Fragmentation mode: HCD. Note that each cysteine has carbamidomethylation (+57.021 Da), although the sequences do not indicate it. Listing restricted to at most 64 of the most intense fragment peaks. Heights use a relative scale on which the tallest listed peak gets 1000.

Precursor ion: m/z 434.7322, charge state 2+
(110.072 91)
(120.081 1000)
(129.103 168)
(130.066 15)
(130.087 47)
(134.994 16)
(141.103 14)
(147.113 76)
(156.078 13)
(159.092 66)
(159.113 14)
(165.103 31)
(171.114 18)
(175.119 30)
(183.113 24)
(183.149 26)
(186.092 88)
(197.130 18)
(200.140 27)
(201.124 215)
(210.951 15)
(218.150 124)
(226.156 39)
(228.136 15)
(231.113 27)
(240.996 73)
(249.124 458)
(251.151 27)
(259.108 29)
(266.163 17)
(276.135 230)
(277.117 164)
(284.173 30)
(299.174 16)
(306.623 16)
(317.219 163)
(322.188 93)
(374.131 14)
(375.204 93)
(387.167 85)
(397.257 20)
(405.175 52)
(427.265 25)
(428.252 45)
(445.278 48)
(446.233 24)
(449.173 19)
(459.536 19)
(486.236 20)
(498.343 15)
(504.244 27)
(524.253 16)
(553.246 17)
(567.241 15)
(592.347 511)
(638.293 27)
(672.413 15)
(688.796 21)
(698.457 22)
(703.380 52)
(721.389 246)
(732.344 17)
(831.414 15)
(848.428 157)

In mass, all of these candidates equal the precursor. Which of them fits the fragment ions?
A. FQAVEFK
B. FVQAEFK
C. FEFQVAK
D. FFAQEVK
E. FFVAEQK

The answer is C.

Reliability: firm
Fragment ions:
m/z 120.08: immonium F
m/z 592.35: y5
m/z 249.12: a2
m/z 721.39: y6
m/z 276.14: internal FQ
m/z 201.12: y2-NH3
m/z 129.10: y1-H2O
m/z 277.12: b2
m/z 317.22: y3
m/z 218.15: y2
m/z 375.20: internal FQV
m/z 387.17: internal EFQ-H2O
m/z 147.11: y1
m/z 405.18: internal EFQ
m/z 703.38: y6-H2O
m/z 445.28: y4
m/z 130.09: y1-NH3
m/z 428.25: y4-NH3
m/z 259.11: b2-H2O
m/z 504.24: internal EFQV
m/z 200.14: y2-H2O
m/z 427.27: y4-H2O
m/z 171.11: internal VA
m/z 299.17: internal QVA
m/z 228.14: internal QV